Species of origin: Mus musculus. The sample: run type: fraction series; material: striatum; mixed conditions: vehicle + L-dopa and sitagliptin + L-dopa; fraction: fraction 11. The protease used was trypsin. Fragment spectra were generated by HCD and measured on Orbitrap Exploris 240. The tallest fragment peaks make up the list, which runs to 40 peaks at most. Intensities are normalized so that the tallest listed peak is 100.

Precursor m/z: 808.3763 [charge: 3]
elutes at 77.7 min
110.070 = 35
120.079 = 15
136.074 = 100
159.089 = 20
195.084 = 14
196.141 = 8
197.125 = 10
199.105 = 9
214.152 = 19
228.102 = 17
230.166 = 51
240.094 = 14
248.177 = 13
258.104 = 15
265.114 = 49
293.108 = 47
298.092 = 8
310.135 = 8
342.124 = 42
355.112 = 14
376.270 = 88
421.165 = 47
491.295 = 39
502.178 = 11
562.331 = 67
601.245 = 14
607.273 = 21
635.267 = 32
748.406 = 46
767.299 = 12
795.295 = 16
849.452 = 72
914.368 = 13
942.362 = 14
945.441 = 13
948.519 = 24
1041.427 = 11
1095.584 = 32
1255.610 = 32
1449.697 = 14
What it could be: {"YEQLPEDVGHC(cam)FVTWADK(tmt)": "99%"}
Mods: carbamidomethylation on C11 and a TMT 6/10/11-plex tag on K18 | Formula: C107[13C]4H160N25[15N]O33S | Explained intensity: 84% | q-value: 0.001
What each peak is:
110.070 = 35 <H immonium>
120.079 = 15 <F immonium>
136.074 = 100 <Y immonium>
159.089 = 20 <W immonium>
195.084 = 14 <int(GH)>
196.141 = 8 <?>
197.125 = 10 <?>
199.105 = 9 <?>
214.152 = 19 <?>
228.102 = 17 <?>
230.166 = 51 <cleaved tag>
240.094 = 14 <int(EQ-18)>
248.177 = 13 <?>
258.104 = 15 <int(EQ)>
265.114 = 49 <a2>
293.108 = 47 <b2>
298.092 = 8 <int(HC(cam))>
310.135 = 8 <?>
342.124 = 42 <int(PED)>
355.112 = 14 <int(GHC(cam))>
376.270 = 88 <y1>
421.165 = 47 <b3>
491.295 = 39 <y2>
502.178 = 11 <int(GHC(cam)F)>
562.331 = 67 <y3>
601.245 = 14 <?>
607.273 = 21 <?>
635.267 = 32 <int(PEDVGH)>
748.406 = 46 <y4>
767.299 = 12 <?>
795.295 = 16 <?>
849.452 = 72 <y5>
914.368 = 13 <?>
942.362 = 14 <?>
945.441 = 13 <y14^2>
948.519 = 24 <y6>
1041.427 = 11 <?>
1095.584 = 32 <y7>
1255.610 = 32 <y8>
1449.697 = 14 <y10>